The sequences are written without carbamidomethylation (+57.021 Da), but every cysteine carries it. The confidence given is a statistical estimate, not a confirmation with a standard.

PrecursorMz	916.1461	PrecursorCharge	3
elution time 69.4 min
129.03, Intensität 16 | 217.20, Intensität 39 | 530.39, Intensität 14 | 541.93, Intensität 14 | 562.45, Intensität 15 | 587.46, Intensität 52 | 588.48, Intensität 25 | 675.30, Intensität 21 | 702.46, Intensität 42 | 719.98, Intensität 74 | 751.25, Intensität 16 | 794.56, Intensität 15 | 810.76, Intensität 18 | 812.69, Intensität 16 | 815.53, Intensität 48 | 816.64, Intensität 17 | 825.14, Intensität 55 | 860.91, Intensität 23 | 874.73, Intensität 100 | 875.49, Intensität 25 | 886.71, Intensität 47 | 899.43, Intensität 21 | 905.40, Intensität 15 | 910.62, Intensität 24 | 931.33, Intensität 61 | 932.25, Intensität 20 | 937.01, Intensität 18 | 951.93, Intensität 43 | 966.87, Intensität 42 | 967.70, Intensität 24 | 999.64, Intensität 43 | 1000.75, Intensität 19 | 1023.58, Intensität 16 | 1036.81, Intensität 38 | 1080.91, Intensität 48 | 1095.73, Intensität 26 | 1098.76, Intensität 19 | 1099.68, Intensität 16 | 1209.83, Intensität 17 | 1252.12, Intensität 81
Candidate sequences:
  MISDDIAVHRDNAPLVIAIDGPAASGK: 99%
Modifications: none
Chemical formula: C118H196N34O39S
Precursor error: +1.6 ppm
Intensity explained: 77%
Bonds covered: 12 of 26
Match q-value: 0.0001
Measured neutral mass: 2745.416 Da
Order not fixed by the main ion series: M1-I2, S3-D5, A7-V8, H9-A13, P14-L15, P22-K27
Peak assignments:
129.03, Intensität 16 [unassigned] | 217.20, Intensität 39 [a2] | 530.39, Intensität 14 [y6] | 541.93, Intensität 14 [unassigned] | 562.45, Intensität 15 [b5] | 587.46, Intensität 52 [y7] | 588.48, Intensität 25 [y7 isotope] | 675.30, Intensität 21 [b6] | 702.46, Intensität 42 [y8] | 719.98, Intensität 74 [b13^2] | 751.25, Intensität 16 [unassigned] | 794.56, Intensität 15 [unassigned] | 810.76, Intensität 18 [unassigned] | 812.69, Intensität 16 [unassigned] | 815.53, Intensität 48 [y9] | 816.64, Intensität 17 [y9 isotope] | 825.14, Intensität 55 [b15^2] | 860.91, Intensität 23 [unassigned] | 874.73, Intensität 100 [b16^2] | 875.49, Intensität 25 [unassigned] | 886.71, Intensität 47 [y10] | 899.43, Intensität 21 [unassigned] | 905.40, Intensität 15 [unassigned] | 910.62, Intensität 24 [parent-H2O^3] | 931.33, Intensität 61 [b17^2] | 932.25, Intensität 20 [unassigned] | 937.01, Intensität 18 [unassigned] | 951.93, Intensität 43 [y19^2] | 966.87, Intensität 42 [b18^2] | 967.70, Intensität 24 [unassigned] | 999.64, Intensität 43 [y11] | 1000.75, Intensität 19 [y11 isotope] | 1023.58, Intensität 16 [unassigned] | 1036.81, Intensität 38 [y21^2] | 1080.91, Intensität 48 [b20^2] | 1095.73, Intensität 26 [unassigned] | 1098.76, Intensität 19 [y12] | 1099.68, Intensität 16 [y12 isotope] | 1209.83, Intensität 17 [unassigned] | 1252.12, Intensität 81 [y25^2]

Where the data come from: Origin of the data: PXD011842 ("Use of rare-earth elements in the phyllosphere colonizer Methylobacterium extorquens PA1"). The sample analysed here came from Methylorubrum extorquens PA1. The peptides come from proteins digested with trypsin. Peptides were fragmented with HCD and the spectra were recorded on Orbitrap Fusion. Fragment m/z values are accurate only to about 0.5.